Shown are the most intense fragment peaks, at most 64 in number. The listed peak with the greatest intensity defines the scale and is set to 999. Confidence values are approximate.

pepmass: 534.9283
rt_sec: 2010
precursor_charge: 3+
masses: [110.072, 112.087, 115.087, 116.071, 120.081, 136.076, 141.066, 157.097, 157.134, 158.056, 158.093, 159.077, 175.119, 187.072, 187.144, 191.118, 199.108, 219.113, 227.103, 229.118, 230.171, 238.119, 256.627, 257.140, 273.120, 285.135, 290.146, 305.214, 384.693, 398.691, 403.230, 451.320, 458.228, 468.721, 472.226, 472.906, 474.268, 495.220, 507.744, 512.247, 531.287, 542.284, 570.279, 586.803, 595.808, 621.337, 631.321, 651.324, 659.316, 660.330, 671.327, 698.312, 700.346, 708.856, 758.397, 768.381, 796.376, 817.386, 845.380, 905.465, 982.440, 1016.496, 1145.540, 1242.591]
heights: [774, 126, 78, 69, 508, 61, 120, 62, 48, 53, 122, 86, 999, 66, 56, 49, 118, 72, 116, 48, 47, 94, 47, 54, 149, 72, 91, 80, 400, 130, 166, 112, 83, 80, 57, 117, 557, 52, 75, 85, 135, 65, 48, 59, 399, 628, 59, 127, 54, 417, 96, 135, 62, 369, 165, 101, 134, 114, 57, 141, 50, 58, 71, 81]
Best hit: [Acetyl]-GSPEERFHFAIDR [99%]
Modified residues: acetylation on the N-terminus | Molecular formula: C71H103N21O22 | Theoretical neutral mass: 1601.7587 Da | Precursor error: +2.8 ppm | Intensity explained: 76% | Taxon: Mus musculus | Neutral mass: 1601.763 Da | Order not fixed by the main ion series: G1-S2
Ions assigned: 110.072 [immonium H], 112.087 [immonium R-NH3], 120.081 [immonium F], 158.093 [y1-NH3], 159.077 [a2], 175.119 [y1], 187.072 [b2], 191.118 [int. FA-CO], 199.108 [int. PE-CO], 219.113 [int. FA], 227.103 [int. PE], 229.118 [int. ID], 257.140 [int. FH-CO], 273.120 [y2-NH3], 285.135 [int. FH], 290.146 [y2], 403.230 [y3], 472.906 [y11+++], 474.268 [y4], 512.247 [int. PEER], 531.287 [y8++], 570.279 [int. ERFH], 586.803 [y9-H2O++], 595.808 [y9++], 621.337 [y5], 651.324 [y10-H2O++], 659.316 [int. PEERF], 660.330 [y10++], 698.312 [b6], 700.346 [y11-NH3++], 708.856 [y11++], 758.397 [y6], 796.376 [int. PEERFH], 817.386 [a7], 845.380 [b7], 905.465 [y7], 982.440 [b8]

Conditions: Species: Mus musculus. The study examines how protein solubility changes in mouse liver with age, profiling soluble and insoluble (insolubilome) protein fractions. Liver tissue fractions from mice of different ages were TMT 18-plex labelled, pooled and fractionated, so each run holds all conditions. Conditions of this sample: run type: fraction series; material: liver; fraction: 15. Proteins were cut into peptides with trypsin. Data were collected with HCD fragmentation on Orbitrap Exploris 480.